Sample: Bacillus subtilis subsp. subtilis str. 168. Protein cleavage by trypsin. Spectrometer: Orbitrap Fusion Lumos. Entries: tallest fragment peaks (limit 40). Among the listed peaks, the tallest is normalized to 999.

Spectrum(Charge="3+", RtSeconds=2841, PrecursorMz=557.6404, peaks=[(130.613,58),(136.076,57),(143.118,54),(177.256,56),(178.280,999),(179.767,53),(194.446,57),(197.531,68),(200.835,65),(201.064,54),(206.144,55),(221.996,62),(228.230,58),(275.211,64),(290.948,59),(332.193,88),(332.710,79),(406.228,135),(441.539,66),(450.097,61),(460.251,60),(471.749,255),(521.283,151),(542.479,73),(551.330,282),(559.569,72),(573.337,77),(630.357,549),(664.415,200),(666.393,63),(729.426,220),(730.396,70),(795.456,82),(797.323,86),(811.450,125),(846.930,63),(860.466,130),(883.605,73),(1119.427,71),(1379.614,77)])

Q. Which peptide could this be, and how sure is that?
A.
* RPPTVIM[+15.9949]MVGLQGAGK (prob. 99%)

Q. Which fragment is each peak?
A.
m/z 332.193: y4
m/z 332.710: b6^2+
m/z 406.228: b7^2+
m/z 460.251: y5
m/z 471.749: b8^2+
m/z 521.283: b9^2+
m/z 551.330: b5
m/z 573.337: y6
m/z 630.357: y7
m/z 664.415: b6
m/z 729.426: y8
m/z 811.450: b7
m/z 860.466: y9

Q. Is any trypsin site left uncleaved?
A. Missed cleavages: none.

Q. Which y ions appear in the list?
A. y4, y5, y6, y7, y8 and y9.

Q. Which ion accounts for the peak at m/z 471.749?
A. At m/z 471.749: b8^2+, corresponding to the first 8 residues (RPPTVIMM), charge 2+.